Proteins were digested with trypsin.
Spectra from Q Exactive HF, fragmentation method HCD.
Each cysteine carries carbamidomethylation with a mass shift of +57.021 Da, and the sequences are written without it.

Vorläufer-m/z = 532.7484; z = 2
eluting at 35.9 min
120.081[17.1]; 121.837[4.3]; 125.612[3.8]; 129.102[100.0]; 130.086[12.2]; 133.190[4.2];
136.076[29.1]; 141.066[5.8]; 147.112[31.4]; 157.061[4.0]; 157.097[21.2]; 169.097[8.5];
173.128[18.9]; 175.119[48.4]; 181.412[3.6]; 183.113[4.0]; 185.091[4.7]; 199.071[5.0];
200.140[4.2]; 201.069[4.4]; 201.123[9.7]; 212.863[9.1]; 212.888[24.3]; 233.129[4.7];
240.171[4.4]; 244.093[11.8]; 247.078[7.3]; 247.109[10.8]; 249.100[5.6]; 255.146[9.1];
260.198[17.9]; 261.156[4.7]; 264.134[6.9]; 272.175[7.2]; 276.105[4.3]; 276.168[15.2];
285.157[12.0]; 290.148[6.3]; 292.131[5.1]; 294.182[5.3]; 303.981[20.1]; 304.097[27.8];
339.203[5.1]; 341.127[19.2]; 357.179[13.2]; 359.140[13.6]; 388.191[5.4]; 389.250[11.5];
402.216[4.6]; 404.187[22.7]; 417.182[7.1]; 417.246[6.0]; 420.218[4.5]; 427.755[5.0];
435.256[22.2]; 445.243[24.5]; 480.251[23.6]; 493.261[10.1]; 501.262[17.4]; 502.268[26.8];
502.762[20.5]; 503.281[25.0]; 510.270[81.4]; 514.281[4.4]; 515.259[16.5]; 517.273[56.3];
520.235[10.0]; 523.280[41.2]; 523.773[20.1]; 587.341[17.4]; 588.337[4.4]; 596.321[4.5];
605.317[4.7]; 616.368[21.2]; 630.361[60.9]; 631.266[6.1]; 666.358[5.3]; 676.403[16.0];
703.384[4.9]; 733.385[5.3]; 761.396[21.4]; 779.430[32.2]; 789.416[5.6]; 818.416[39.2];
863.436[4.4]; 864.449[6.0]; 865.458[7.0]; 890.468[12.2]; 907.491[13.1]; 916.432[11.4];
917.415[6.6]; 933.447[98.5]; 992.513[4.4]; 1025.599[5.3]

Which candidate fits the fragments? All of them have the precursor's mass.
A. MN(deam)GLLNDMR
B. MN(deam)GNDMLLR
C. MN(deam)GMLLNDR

MN(deam)GMLLNDR (C). b and y ion matches: 7 for A, 6 for B and 10 for C.

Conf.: 0.99
Fragment matches: 175.12 y1 | 290.15 y2 | 404.19 y3 | 517.27 y4 | 630.36 y5 | 761.40 y6 | 818.42 y7 | 933.45 y8 | 247.08 b2 | 304.10 b3 | 916.43 y8-NH3 | 276.11 a3 | 417.18 internal-N(deam)GML